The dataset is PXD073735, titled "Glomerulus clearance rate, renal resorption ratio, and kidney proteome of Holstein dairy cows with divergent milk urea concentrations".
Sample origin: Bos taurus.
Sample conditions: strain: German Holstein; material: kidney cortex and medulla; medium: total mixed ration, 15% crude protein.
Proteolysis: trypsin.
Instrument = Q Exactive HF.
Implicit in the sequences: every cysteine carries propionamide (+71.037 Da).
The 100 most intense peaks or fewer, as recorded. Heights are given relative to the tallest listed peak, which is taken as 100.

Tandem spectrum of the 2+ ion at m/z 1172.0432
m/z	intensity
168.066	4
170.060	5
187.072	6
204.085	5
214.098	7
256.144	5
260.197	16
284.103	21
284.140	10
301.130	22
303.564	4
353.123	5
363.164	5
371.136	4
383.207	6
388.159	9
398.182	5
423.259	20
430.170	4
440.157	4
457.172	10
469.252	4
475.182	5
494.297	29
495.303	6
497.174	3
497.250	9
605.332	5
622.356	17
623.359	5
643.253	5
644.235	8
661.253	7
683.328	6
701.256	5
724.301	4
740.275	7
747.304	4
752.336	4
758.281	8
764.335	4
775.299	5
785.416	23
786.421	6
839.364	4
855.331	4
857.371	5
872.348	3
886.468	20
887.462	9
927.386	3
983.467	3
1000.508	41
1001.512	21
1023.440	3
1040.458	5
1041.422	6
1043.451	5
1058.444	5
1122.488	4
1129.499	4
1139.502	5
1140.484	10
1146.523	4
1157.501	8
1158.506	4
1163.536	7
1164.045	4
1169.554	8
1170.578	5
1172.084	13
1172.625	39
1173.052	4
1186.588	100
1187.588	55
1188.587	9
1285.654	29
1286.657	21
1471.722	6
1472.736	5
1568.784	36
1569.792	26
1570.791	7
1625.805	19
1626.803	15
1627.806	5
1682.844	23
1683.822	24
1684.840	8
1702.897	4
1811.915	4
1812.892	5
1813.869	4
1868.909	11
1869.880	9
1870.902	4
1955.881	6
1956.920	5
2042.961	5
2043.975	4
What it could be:
- WNSSGEGGPWVWNTYQAYLK | confident
PTMs: none
Molecular formula: C110H147N27O31
Calculated monoisotopic mass: 2342.0756 Da
Share of listed intensity explained: 75%
Backbone bonds with an ion: 16 of 19
Neutral mass: 2342.072 Da
Residues the ladder does not order: W1-N2, G5-E6, L19-K20
Annotation: [(260.197, "y2"), (423.259, "y3"), (494.297, "y4"), (622.356, "y5"), (785.416, "y6"), (886.468, "y7"), (1000.508, "y8"), (1186.588, "y9"), (1285.654, "y10"), (1471.722, "y11"), (1568.784, "y12"), (1625.805, "y13"), (1682.844, "y14"), (1868.909, "y16"), (2042.961, "y18"), (301.130, "b2"), (388.159, "b3"), (661.253, "b6"), (775.299, "b8"), (872.348, "b9"), (1058.444, "b10"), (1157.501, "b11"), (605.332, "y5-17"), (983.467, "y8-17"), (1169.554, "y9-17"), (284.103, "b2-17"), (371.136, "b3-17"), (643.253, "b6-18"), (644.235, "b6-17"), (701.256, "b7-17"), (758.281, "b8-17"), (855.331, "b9-17"), (1041.422, "b10-17"), (1139.502, "b11-18"), (1140.484, "b11-17"), (747.304, "a8"), (1129.499, "a11"), (1163.536, "precursor-17(2+)"), (187.072, "internal GE"), (256.144, "internal PW-28"), (284.140, "internal PW"), (363.164, "internal YQA"), (383.207, "internal PWV"), (398.182, "internal GGPW"), (683.328, "internal PWVWN"), (495.303, "y4 M+1"), (623.359, "y5 M+1"), (786.421, "y6 M+1"), (1001.512, "y8 M+1"), (1158.506, "b11 M+1"), (1164.045, "precursor-17(2+) M+1"), (1187.588, "y9 M+1"), (1188.587, "y9 M+2"), (1286.657, "y10 M+1"), (1472.736, "y11 M+1"), (1569.792, "y12 M+1"), (1570.791, "y12 M+2"), (1626.803, "y13 M+1"), (1627.806, "y13 M+2"), (2043.975, "y18 M+1")]